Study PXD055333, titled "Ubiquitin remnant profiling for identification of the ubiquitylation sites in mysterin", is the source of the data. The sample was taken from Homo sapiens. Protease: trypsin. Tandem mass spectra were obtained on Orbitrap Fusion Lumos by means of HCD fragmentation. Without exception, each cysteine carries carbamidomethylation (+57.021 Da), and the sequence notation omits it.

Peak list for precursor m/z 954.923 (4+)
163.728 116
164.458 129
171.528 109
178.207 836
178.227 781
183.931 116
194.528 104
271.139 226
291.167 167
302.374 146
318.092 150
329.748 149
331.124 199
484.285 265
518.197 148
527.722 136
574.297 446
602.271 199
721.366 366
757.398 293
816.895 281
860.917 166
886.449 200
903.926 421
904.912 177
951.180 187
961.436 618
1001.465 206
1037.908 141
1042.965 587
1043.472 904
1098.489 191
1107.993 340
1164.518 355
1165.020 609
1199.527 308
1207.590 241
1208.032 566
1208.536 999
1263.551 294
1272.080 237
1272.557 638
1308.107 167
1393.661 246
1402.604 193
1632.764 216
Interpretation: IK[+114.0429]QCLEDSDAGASNEYDSSPAAWNKEDFPWSGK (0.99)
Modified residues: a diglycine remnant of ubiquitin on K2; Calculated mass: 3815.6646 Da; Matched intensity: 67%; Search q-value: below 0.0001; Protein match: ATP-dependent DNA helicase Q1 (RECQL, P46063); Organism: Homo sapiens; Observed mass: 3815.663 Da
Labelled peaks:
163.728 116 (?)
164.458 129 (?)
171.528 109 (?)
178.207 836 (?)
178.227 781 (?)
183.931 116 (?)
194.528 104 (?)
271.139 226 (?)
291.167 167 (y_3)
302.374 146 (?)
318.092 150 (DSD internal)
329.748 149 (?)
331.124 199 (SNE internal)
484.285 265 (b_3)
518.197 148 (?)
527.722 136 (?)
574.297 446 (y_5)
602.271 199 (b_9²⁺)
721.366 366 (y_6)
757.398 293 (b_5)
816.895 281 (y_14²⁺)
860.917 166 (?)
886.449 200 (b_6)
903.926 421 (y_16²⁺)
904.912 177 (?)
951.180 187 (?)
961.436 618 (y_17²⁺)
1001.465 206 (b_7)
1037.908 141 (?)
1042.965 587 (y_18²⁺)
1043.472 904 (y_18²⁺+i)
1098.489 191 (y_19-H2O²⁺)
1107.993 340 (?)
1164.518 355 (y_20²⁺)
1165.020 609 (y_20²⁺+i)
1199.527 308 (y_21-NH3²⁺)
1207.590 241 (y_10)
1208.032 566 (y_21²⁺)
1208.536 999 (y_21²⁺+i)
1263.551 294 (y_23-NH3²⁺)
1272.080 237 (y_23²⁺)
1272.557 638 (?)
1308.107 167 (?)
1393.661 246 (y_11)
1402.604 193 (b_12)
1632.764 216 (y_14)